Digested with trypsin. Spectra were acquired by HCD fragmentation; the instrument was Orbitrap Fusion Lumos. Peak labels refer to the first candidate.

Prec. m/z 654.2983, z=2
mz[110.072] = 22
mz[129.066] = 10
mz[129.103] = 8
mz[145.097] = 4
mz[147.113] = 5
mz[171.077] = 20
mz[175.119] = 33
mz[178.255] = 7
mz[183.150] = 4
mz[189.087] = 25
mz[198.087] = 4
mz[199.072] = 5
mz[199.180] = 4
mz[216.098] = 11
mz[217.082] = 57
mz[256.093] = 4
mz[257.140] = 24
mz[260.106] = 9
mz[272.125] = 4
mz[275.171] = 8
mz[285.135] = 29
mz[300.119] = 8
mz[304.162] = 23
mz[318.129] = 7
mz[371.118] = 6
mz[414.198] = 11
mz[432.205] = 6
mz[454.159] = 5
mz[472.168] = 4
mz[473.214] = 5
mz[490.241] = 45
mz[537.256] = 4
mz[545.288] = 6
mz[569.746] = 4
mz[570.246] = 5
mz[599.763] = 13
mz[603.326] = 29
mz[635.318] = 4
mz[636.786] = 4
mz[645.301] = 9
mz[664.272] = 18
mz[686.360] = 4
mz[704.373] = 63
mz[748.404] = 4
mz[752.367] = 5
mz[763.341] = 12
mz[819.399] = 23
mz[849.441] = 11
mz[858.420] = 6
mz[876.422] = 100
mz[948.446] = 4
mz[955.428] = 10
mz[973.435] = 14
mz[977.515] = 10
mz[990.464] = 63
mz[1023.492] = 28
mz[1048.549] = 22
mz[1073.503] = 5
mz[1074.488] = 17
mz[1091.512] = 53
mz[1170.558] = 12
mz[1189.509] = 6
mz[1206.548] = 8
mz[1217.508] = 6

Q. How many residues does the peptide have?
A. A total of 11 residues.

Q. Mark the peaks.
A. 175.119 is y1, 189.087 is a2, 198.087 is int(TN-H2O), 199.072 is b2-H2O, 216.098 is int(TN), 217.082 is b2, 300.119 is b3-H2O, 304.162 is y2, 318.129 is b3, 472.168 is b5-NH3, 473.214 is y3-NH3, 490.241 is y3, 537.256 is y9-H2O²⁺, 603.326 is y4, 686.360 is y5-H2O, 704.373 is y5, 819.399 is y6, 876.422 is y7, 973.435 is y8-NH3, 990.464 is y8, 1073.503 is y9-H2O, 1074.488 is y9-NH3, 1091.512 is y9, 1189.509 is y10-NH3, 1206.548 is y10

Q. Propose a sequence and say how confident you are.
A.
  TDTNGDTLWER (almost certain, 99%)

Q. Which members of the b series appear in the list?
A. b2 and b3.

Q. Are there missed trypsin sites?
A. Count: 0.

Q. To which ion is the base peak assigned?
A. m/z 876.422: y7, the last 7 residues (GDTLWER), charge 1+.

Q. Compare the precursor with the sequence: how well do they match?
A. The deviation from the calculated m/z of 654.2968 is +2.4 ppm.